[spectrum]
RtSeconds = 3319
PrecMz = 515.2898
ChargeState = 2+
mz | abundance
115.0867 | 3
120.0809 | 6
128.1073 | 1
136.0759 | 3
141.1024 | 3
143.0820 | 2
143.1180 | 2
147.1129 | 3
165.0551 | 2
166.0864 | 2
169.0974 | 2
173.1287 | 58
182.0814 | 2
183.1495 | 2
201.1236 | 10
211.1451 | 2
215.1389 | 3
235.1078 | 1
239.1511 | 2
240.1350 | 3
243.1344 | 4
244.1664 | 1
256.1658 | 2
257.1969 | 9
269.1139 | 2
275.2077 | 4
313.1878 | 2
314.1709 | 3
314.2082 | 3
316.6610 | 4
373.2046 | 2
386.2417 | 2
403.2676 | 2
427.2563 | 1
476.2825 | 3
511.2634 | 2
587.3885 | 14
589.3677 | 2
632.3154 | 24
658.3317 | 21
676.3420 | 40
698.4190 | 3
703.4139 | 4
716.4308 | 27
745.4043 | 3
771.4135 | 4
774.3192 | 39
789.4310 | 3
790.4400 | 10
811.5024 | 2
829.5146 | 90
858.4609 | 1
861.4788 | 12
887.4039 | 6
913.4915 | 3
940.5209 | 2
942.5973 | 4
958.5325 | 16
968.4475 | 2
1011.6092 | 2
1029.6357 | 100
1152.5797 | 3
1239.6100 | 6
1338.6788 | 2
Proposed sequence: APASNLTSRL (probable)
Mods: none | Matched intensity: 10% | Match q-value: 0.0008 | Source protein: Kelch-like protein 5 (KLHL5, Q96PQ7) | Organism: Homo sapiens | Stretches of unproven order: T7-L10
Peak labels: 958.5325 (y9), 861.4788 (y8), 790.4400 (y7), 703.4139 (y6), 141.1024 (a2), 240.1350 (b3), 476.2825 (y4), 589.3677 (y5), 169.0974 (b2), 940.5209 (y9-H2O)

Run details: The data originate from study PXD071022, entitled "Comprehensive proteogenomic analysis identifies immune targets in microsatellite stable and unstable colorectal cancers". The specimen is from Homo sapiens. The sample: material: primary tumor tissue (colon); clinical group: colorectal adenocarcinoma; extract: HLA class I peptides (W6/32 immunoprecipitation). Undigested sample; no protease applied. Instrument | Orbitrap Ascend.